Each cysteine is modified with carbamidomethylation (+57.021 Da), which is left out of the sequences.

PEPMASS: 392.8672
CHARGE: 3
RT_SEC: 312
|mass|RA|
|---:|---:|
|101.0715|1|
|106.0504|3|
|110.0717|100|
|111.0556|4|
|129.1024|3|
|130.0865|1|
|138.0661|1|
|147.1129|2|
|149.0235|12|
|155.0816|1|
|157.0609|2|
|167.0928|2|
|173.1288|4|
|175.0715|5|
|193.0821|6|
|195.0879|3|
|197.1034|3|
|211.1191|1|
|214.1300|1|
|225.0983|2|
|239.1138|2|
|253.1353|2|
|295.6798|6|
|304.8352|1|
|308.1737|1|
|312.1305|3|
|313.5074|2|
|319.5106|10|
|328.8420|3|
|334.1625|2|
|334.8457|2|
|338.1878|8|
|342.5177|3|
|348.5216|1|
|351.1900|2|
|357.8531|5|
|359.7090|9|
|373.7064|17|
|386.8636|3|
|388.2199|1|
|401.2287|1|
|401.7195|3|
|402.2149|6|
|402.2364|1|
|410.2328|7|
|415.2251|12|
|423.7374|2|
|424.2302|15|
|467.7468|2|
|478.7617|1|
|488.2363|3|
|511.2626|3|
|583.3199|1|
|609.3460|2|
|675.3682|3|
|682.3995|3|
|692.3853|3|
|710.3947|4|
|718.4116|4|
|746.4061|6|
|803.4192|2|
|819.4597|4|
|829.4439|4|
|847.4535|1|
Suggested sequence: HGRPGIGATHSS, 0.99
Elemental formula: C48H77N19O16
Monoisotopic mass: 1175.5796 Da
Precursor mass error: +0.2 ppm
Bonds covered: 8 of 11
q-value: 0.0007
Species: Mus musculus
Cleavage: one end was not made by the enzyme
Annotation: 106.05 is y(1) | 110.07 is imm. H | 155.08 is int PG | 167.09 is a(2) | 175.07 is y(2)-H2O | 193.08 is y(2) | 195.09 is b(2) | 197.10 is int HS-CO | 211.12 is int TH-CO | 214.13 is int GR | 225.10 is int HS | 239.11 is int TH | 253.14 is b(5)^2 | 312.13 is y(3)-H2O | 334.16 is b(3)-NH3 | 338.19 is b(7)^2 | 351.19 is b(3) | 373.71 is b(8)^2 | 386.86 is parent-H2O^3 | 415.23 is b(9)-H2O^2 | 424.23 is b(9)^2 | 488.24 is b(5)-NH3 | 511.26 is y(11)-H2O^2 | 675.37 is b(7) | 718.41 is a(8) | 746.41 is b(8) | 819.46 is a(9) | 829.44 is b(9)-H2O | 847.45 is b(9)

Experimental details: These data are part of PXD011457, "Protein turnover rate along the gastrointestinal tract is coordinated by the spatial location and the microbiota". In terms of species, the sample is from Mus musculus. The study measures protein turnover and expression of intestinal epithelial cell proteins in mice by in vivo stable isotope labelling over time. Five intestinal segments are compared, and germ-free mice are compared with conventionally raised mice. Recorded for this sample: treatment: germ-free. Enzyme used for proteolysis: trypsin. Fragmentation | HCD.